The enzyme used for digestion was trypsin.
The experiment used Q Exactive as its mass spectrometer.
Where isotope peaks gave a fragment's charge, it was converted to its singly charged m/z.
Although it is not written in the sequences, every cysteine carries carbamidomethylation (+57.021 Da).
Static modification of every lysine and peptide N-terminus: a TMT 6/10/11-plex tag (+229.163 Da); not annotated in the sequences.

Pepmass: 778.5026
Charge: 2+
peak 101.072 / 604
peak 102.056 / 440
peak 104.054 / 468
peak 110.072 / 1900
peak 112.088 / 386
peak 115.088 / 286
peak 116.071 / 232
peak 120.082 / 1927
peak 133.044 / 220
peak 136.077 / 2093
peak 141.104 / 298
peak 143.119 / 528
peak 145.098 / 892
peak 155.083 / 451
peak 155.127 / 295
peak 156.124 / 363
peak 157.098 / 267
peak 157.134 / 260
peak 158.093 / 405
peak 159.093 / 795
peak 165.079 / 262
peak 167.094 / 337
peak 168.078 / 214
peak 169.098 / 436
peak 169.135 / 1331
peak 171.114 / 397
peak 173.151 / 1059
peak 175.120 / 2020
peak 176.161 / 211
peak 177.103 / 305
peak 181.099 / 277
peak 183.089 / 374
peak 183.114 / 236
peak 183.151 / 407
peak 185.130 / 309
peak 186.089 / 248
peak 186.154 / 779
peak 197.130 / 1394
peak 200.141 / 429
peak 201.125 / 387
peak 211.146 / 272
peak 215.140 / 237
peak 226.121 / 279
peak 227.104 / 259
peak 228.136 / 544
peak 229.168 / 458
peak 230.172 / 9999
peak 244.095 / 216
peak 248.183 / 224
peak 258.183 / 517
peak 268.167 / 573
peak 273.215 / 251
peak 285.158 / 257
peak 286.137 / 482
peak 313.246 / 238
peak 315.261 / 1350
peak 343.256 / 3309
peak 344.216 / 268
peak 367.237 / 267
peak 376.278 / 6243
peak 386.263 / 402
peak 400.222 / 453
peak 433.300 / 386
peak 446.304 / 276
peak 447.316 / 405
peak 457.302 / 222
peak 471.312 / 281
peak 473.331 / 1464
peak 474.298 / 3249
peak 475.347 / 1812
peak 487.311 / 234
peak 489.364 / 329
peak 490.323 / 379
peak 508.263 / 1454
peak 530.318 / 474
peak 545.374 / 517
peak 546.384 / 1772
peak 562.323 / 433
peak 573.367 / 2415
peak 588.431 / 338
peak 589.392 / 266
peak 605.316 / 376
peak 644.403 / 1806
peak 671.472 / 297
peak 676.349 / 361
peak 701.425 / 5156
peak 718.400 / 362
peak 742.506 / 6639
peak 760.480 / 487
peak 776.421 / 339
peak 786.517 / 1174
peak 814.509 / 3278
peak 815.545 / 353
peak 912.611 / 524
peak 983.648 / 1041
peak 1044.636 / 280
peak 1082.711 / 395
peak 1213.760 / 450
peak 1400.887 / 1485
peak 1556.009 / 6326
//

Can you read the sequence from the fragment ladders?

The precursor ion (m/z 778.5026, charge 2+) has a neutral mass of 1554.991 Da.

y series (read from the C-terminus; start 19.018, water plus a proton):
y1 376.278: +357.260 = K(+229.16)
y2 475.347: +99.069 = V
y3 546.384: +71.037 = A
y5 742.506: +196.122 = maybe P + V; order not shown
y7 912.611: +170.105 = maybe A + V, or G + L/I; order not shown
y8 983.648: +71.037 = A
y9 1082.711: +99.063 = V
y10 1213.760: +131.049 = M
From the last y ion to the whole peptide (MH+): 342.24 = L/I with the terminal +229.16

From a start of one proton (1.007), the b ions read from the N-terminal end:
b1 343.256: +342.249 = L/I with the terminal +229.16
b2 474.298: +131.042 = M
b3 573.367: +99.069 = V
b4 644.403: +71.036 = A
b5 701.425: +57.022 = G
b6 814.509: +113.084 = L/I

That gives LMVAGL[gap 196.122]AVK; these steps do not settle the rest. I and L are not distinguished.

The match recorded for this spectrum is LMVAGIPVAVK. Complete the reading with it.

- PV: calculated 196.121, observed 196.122
Calculated mass 1554.994 Da; observed 1554.991 Da.

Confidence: 0.99
Assigned peaks: immonium M (104.054); VA-CO internal (143.119); PV-CO internal (169.135); VA internal (171.114); IP-CO internal (183.151); PV internal (197.130); IP internal (211.146); VAG internal (228.136); whole tag (230.172); GIP internal (268.167); a1 (315.261); b1 (343.256); GIPV internal (367.237); y1 (376.278); a2 (446.304); b2 (474.298); y2 (475.347); a3 (545.374); y3 (546.384); b3 (573.367); b4 (644.403); b5 (701.425); y5 (742.506); a6 (786.517); b6 (814.509); y7 (912.611); y8 (983.648); y9 (1082.711); y10 (1213.760); parent (1556.009)